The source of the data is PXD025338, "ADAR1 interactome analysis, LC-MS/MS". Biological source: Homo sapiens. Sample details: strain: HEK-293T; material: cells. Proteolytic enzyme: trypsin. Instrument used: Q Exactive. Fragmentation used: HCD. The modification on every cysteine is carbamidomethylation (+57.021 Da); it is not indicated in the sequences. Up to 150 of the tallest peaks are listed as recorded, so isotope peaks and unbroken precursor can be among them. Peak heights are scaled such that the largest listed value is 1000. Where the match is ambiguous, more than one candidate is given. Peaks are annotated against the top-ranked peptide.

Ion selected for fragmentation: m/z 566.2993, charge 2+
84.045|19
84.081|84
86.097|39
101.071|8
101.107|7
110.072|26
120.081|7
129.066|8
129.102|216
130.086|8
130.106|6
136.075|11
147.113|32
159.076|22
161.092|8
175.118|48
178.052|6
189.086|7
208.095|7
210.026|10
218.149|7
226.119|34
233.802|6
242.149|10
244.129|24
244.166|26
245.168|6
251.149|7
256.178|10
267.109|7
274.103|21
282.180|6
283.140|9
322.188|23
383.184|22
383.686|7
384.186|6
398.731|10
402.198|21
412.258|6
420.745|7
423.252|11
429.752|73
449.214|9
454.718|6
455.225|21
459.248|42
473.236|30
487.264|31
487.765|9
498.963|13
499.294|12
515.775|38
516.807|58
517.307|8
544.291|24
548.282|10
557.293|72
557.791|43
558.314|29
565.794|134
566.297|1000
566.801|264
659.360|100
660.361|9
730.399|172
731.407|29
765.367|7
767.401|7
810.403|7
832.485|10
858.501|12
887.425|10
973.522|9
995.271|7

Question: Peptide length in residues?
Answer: It has 10 residues.

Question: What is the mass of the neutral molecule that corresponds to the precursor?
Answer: Result 1130.584 Da; calc: (m/z − 1.00728) × 2.

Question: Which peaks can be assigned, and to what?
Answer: 175.118 y1 +R, 322.188 y2 +F, 459.248 y3 +H, 558.314 y4 +V, 659.360 y5 +T, 730.399 y6 +A, 858.501 y7 +K, 429.752 y7^2, 973.522 y8 +D, 487.264 y8^2, 515.775 y9^2 +G, 159.076 b2 +TG, 274.103 b3 +D, 402.198 b4 +K, 473.236 b5 +A, 810.403 b8 +TVH, 420.745 y7-H2O^2, 455.225 b5-H2O, 557.293 parent-H2O^2, 566.297 parent^2, 244.129 internal DK, 84.081 Imm-K-NH3, 101.107 Imm-K, 110.072 Imm-H, 120.081 Imm-F, 487.765 y8^2+i, 557.791 parent-H2O^2+i, 566.801 parent^2+i, 660.361 y5+i, 731.407 y6+i

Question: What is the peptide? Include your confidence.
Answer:
- TGDKATVHFR (confidence 0.99)

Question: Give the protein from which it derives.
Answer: GTP-binding protein 1 (GTPBP1, O00178), residues 534 to 543.